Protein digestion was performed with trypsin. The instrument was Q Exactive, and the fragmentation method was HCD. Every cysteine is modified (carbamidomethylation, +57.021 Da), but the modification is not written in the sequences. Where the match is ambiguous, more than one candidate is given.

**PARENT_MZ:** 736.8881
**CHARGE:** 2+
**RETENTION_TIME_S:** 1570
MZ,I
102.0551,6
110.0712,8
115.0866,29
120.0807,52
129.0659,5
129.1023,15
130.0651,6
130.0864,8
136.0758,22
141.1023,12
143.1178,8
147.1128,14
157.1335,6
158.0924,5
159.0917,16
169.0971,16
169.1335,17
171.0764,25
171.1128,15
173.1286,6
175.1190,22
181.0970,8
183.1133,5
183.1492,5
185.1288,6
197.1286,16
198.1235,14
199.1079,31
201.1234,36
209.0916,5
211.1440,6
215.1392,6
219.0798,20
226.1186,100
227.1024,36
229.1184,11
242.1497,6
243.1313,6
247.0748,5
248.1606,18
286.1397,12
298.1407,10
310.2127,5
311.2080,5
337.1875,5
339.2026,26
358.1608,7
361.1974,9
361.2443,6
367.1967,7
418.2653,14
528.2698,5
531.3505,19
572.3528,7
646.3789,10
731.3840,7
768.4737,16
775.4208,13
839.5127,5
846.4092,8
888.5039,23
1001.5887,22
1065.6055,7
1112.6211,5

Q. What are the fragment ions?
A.
- y8, 888.5039
- y9, 1001.5887
- a2, 219.0798
- y5, 531.3505
- y2, 248.1606
- y1-H2O, 129.1023
- y1, 147.1128
- y4, 418.2653
- y7, 775.4208
- y6, 646.3789
- y1-NH3, 130.0864
- immonium E, 102.0551
- y3, 361.2443
- b2, 247.0748
- y10-NH3, 1112.6211

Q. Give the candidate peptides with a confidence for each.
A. DMPQILEDLGLTK
Assignment confidence: near certain, 99%

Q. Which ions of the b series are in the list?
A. b2.

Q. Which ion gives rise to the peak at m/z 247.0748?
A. The ion at m/z 247.0748 is b2, corresponding to the first 2 residues (DM), charge 1+.